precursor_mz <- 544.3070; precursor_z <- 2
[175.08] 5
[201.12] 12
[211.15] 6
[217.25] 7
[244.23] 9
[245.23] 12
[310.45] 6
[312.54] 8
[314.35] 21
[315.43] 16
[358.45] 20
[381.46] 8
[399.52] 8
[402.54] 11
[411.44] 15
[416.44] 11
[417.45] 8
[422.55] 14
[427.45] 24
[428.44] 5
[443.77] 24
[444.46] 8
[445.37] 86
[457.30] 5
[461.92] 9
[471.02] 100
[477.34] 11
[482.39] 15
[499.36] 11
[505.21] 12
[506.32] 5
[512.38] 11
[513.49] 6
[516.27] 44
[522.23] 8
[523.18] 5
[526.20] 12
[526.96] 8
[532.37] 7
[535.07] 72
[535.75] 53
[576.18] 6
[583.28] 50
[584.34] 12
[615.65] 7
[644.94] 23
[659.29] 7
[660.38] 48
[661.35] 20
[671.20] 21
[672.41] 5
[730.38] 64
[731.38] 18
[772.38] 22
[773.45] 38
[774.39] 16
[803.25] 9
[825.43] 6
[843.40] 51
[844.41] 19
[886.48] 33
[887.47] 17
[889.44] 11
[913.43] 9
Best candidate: FPLFTAVHR (confidence 99%)
Theoretical neutral mass: 1086.5974 Da | Explained intensity: 40% | Bonds covered: 7 of 8 | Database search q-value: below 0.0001 | Protein match: Glycerol-3-phosphate dehydrogenase [NAD(+)] (A0A7S5HG16) | Position in protein: 321-329 | Measured neutral mass: 1086.599 Da | Order not shown by the fragments: V7-H8
Annotated peaks:
175.08,y1 +R
411.44,y3 +VH
482.39,y4 +A
583.28,y5 +T
730.38,y6 +F
843.40,y7 +L
422.55,y7^2
471.02,y8^2 +P
245.23,b2 +FP
505.21,b4 +LF
913.43,b8
825.43,y7-18
659.29,b6-18
217.25,a2
535.07,prec-18^2
506.32,b4+i
584.34,y5+i
731.38,y6+i
844.41,y7+i

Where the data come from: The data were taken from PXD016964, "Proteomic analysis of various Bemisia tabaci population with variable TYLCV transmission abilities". Organism of origin: Bemisia tabaci. Adults ground in liquid nitrogen, TCA-acetone precipitation, urea solubilisation, DTT reduction, MMTS blocking, trypsin digestion, SPE desalting; nanoLC C18 on LTQ Orbitrap Velos, top-10 DDA, triplicate injections with blanks. Recorded for this sample: material: whole adult insects; medium: cotton seedlings. The enzyme used for digestion was trypsin. Data acquired on LTQ Orbitrap Velos. Expect fragment mass errors of up to 0.5 m/z.